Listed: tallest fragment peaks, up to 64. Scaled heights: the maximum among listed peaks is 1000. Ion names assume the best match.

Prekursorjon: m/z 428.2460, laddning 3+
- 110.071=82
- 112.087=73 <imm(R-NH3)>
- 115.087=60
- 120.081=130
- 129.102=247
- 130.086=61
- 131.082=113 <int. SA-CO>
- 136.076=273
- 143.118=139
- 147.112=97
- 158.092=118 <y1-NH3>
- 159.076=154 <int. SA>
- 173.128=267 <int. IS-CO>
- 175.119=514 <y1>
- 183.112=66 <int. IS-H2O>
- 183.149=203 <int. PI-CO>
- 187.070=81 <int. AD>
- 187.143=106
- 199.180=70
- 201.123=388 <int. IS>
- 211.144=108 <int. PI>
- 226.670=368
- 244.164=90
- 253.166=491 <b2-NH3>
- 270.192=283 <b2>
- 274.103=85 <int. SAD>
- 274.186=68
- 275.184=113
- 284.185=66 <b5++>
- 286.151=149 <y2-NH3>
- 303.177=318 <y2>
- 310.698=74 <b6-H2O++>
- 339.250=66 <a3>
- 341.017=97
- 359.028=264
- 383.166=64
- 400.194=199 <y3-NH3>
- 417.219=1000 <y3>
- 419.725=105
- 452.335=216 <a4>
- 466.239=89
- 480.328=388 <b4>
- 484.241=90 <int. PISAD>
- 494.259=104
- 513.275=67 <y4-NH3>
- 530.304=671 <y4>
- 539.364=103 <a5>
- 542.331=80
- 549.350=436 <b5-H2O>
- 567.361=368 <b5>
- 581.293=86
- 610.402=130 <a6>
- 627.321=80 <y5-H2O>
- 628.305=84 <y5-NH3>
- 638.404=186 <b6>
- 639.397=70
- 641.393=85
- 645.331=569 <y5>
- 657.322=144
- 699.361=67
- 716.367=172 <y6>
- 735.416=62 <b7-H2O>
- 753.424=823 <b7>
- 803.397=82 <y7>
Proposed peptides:
* IRPISADLNQR (99%)
Modifications: none | Theoretical neutral mass: 1281.7153 Da | Mass error: +0.7 ppm | Bond coverage: 8 of 10 | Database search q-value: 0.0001 | Protein: Fatty acyl-CoA reductase 2 (Far2, Q7TNT2) | Location: 79-89 | Protein's organism: Mus musculus

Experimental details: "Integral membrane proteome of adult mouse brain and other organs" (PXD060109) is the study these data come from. Sample from Mus musculus. Sample conditions: genotype: wild type; material: intestine; extract: integral membrane fraction (carbonate-extracted); time: adult. Digestion: trypsin.